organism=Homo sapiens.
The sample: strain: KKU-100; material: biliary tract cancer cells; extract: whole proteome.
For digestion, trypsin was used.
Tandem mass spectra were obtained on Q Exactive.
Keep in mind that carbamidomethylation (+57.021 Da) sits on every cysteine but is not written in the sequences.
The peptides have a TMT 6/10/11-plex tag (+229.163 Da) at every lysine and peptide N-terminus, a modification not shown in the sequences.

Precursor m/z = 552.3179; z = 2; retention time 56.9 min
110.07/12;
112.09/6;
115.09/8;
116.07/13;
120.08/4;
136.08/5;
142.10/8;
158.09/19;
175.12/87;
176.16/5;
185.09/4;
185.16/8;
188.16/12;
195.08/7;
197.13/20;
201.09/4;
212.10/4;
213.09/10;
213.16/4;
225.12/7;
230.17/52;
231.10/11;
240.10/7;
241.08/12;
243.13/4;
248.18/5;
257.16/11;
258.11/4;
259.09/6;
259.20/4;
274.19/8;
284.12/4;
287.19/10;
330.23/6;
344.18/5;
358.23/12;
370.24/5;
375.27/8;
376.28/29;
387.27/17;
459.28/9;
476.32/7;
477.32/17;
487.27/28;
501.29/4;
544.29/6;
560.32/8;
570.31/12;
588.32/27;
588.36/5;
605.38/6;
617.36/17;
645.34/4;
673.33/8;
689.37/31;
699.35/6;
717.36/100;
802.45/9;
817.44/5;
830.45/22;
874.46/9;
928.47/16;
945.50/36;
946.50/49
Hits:
* GAETELVR 0.99
PTMs: only the fixed ones
Molecular formula: C44[13C]4H83N12[15N]O16
Calculated mass: 1102.6185 Da
Share of listed intensity explained: 62%
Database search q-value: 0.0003
Protein: 28S rRNA (cytosine(4447)-C(5))-methyltransferase (NOP2, P46087)
Protein's organism: Homo sapiens
Neutral mass: 1102.621 Da
Order not fixed by the main ion series: none
Labelled peaks: imm(R-NH3) 112.09; y(1)-NH3 158.09; y(1) 175.12; int. LV-CO 185.16; int. AE 201.09; int. ET-H2O 213.09; int. LV 213.16; int. EL-H2O 225.12; intact tag 230.17; int. ET 231.10; int. EL 243.13; y(2)-NH3 257.16; a(1) 259.20; y(2) 274.19; b(1) 287.19; a(2) 330.23; int. TEL 344.18; b(2) 358.23; y(3)-NH3 370.24; y(3) 387.27; a(3) 459.28; b(3) 487.27; a(4) 560.32; b(4)-H2O 570.31; b(4) 588.32; y(5) 617.36; a(5) 689.37; b(5)-H2O 699.35; b(5) 717.36; a(6) 802.45; y(7) 817.44; b(6) 830.45